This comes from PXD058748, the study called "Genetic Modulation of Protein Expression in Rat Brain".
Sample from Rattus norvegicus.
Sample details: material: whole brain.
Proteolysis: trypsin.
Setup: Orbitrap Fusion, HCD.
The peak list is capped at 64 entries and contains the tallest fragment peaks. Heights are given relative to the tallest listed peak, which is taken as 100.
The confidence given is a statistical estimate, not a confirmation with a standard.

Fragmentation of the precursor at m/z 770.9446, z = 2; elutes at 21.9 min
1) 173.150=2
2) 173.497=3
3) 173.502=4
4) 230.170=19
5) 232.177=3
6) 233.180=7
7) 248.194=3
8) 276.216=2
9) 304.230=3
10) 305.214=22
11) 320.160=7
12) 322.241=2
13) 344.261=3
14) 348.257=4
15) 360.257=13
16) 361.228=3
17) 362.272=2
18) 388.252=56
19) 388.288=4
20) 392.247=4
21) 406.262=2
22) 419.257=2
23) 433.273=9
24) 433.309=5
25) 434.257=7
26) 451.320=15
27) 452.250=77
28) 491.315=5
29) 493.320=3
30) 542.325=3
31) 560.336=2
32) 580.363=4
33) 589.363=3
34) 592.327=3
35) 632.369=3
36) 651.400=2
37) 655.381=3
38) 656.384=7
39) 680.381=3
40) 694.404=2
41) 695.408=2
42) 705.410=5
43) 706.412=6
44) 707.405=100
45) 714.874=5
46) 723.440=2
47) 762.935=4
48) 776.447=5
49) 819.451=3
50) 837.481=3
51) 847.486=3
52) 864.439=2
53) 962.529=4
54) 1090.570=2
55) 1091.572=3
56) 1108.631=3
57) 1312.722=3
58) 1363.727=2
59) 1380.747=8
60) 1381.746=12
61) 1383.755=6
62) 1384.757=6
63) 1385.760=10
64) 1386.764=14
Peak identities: 451.320: y1+ +K[+304.2071], 580.363: y2+ +E, 694.404: y3+ +N, 434.257: b1+ +[+304.2071]-E, 592.327: b3+ +TG, 705.410: b4+ +I, 776.447: b5+ +A, 847.486: b6+ +A, 1090.570: b8+ +NE, 433.309: y1-H2O+, 819.451: y5-NH3+, 406.262: a1+, 305.214: intact tag
Call: [+304.2071]-ETGIAANEK[+304.2071], 0.90
PTMs: a TMTpro tag on the N-terminus and a TMTpro tag on K9 | Molecular formula: C54[13C]14H115N13[15N]4O22 | Error: -0.5 ppm | Intensity explained: 15% | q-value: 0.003 | Measured neutral mass: 1539.875 Da | Order not shown by the fragments: T2-G3